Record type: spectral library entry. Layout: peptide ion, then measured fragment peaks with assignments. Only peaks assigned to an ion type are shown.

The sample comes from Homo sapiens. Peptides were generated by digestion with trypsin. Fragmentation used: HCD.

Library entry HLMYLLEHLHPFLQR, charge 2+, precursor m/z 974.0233
BEGIN PEAKS
1696.884;21 y13
1566.852;20 y12 isotope
1565.848;19 y12
1402.798;23 y11
1289.710;34 y10
1287.669;17 b10
1176.623;34 y9
1150.609;19 b9
1047.583;52 y8
1037.531;17 b8
965.515;16 parent-NH3^2
910.522;30 y7
900.460;26 b7
849.450;26 y13^2 isotope
848.953;17 y13^2
797.441;56 y6
771.429;17 b6
660.382;100 y5
658.338;29 b5
630.343;14 a5
545.257;27 b4
382.190;18 b3
364.180;49 b3-H2O
251.150;71 b2
223.155;40 a2
175.119;13 y1
110.071;30 Imm-H
END PEAKS
Match confidence: 0.99